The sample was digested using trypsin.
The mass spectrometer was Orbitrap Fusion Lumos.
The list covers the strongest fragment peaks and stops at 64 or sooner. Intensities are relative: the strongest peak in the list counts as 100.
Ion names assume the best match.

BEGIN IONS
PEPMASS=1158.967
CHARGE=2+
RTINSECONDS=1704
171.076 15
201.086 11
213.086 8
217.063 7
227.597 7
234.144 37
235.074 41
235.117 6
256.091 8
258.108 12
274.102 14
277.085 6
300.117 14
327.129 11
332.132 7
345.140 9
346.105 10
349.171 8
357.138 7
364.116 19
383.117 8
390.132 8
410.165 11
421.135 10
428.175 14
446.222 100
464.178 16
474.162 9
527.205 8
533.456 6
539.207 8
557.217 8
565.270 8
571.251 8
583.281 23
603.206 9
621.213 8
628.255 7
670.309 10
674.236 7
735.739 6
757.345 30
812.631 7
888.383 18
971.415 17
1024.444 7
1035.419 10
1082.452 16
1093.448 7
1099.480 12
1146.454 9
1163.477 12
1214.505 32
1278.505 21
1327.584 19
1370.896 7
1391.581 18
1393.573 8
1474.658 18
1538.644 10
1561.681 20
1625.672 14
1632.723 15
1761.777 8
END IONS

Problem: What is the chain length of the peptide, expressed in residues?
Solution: Residues: 21.

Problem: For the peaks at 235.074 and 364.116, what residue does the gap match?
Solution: Measured gap 129.042 versus residue mass 129.043: a match to glutamate (E).

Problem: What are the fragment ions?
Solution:
- b2-CH4SO, 171.08
- internal AE, 201.09
- internal PD, 213.09
- b2-H2O, 217.06
- y2, 234.14
- b2, 235.07
- internal HP, 235.12
- internal SEG-H2O, 256.09
- internal EGA, 258.11
- internal SEG, 274.10
- b3-CH4SO, 300.12
- internal SEGA, 345.14
- b3-H2O, 346.11
- y3, 349.17
- b4-CH4SO, 357.14
- b3, 364.12
- b4, 421.14
- b5-CH4SO, 428.18
- y4, 446.22
- b5-H2O, 474.16
- b6-CH4SO, 557.22
- y5-H2O, 565.27
- y5, 583.28
- b6-H2O, 603.21
- b6, 621.21
- b7-CH4SO, 628.26
- y6, 670.31
- b7-H2O, 674.24
- y7, 757.35
- y8, 888.38
- y9-CH4SO, 971.42
- y9, 1035.42
- y10-CH4SO, 1099.48
- y10-NH3, 1146.45
- y10, 1163.48
- y11-CH4SO, 1214.51
- y11, 1278.51
- y12-CH4SO, 1327.58
- y12, 1391.58
- y13-CH4SO, 1474.66
- y13, 1538.64
- y14-CH4SO, 1561.68
- y14, 1625.67
- y15-CH4SO, 1632.72
- y16-CH4SO, 1761.78

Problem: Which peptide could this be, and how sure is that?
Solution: M(ox)SEGAEASFIDQM(ox)MSSHPDSK
Confidence: very likely

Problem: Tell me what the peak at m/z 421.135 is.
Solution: That peak, m/z 421.135, is b4: the first 4 residues (MSEG), charge 1+.

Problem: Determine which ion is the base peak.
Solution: The peak at m/z 446.222 comes from y4, that is, the last 4 residues (PDSK), charge 1+.